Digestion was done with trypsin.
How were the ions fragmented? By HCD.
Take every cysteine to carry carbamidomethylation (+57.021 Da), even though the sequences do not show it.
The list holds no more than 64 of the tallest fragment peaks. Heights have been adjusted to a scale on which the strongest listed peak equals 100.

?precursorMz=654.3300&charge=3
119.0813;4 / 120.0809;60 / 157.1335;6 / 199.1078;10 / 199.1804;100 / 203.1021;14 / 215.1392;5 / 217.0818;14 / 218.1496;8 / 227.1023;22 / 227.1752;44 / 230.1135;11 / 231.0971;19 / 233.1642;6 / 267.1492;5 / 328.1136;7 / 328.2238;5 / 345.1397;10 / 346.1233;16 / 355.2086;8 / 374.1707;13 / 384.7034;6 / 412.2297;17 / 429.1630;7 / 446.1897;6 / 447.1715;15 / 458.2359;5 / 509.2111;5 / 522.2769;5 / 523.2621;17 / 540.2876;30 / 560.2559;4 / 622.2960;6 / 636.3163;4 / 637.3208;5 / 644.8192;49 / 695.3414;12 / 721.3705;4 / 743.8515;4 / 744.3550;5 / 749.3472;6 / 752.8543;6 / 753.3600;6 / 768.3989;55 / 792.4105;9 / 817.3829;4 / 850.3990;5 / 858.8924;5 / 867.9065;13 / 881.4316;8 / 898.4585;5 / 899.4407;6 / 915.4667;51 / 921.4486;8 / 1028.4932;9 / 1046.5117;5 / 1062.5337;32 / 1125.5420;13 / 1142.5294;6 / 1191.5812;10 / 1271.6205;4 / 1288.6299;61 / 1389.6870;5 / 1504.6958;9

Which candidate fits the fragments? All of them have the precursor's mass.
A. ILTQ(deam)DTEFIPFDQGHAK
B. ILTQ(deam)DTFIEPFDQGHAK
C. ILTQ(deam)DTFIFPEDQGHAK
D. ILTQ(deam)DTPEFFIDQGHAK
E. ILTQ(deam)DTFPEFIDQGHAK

ILTQ(deam)DTPEFFIDQGHAK, listed as D. Count the b and y ions that match: 16 for A, 17 for B, 15 for C, 22 for D and 19 for E.

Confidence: almost certain, 99%
Matched peaks: 218.1496 y2, 355.2086 y3, 412.2297 y4, 540.2876 y5, 768.3989 y7, 384.7034 y7²⁺, 915.4667 y8, 458.2359 y8²⁺, 1062.5337 y9, 1191.5812 y10, 1288.6299 y11, 644.8192 y11²⁺, 1389.6870 y12, 695.3414 y12²⁺, 1504.6958 y13, 752.8543 y13²⁺, 817.3829 y14²⁺, 867.9065 y15²⁺, 227.1752 b2, 328.2238 b3, 899.4407 b8, 1046.5117 b9, 523.2621 y5-NH3, 743.8515 y13-H2O²⁺, 858.8924 y15-H2O²⁺, 753.3600 b7-NH3, 881.4316 b8-H2O, 1028.4932 b9-H2O, 199.1804 a2, 199.1078 internal-TP, 203.1021 internal-TQ(deam)-CO, 215.1392 internal-LT, 217.0818 internal-DT, 227.1023 internal-PE, 231.0971 internal-TQ(deam), 328.1136 internal-TQ(deam)D-H2O, 346.1233 internal-TQ(deam)D, 374.1707 internal-PEF, 447.1715 internal-TQ(deam)DT, 749.3472 internal-PEFFID, 120.0809 Imm-F, 744.3550 y13-H2O²⁺ 13C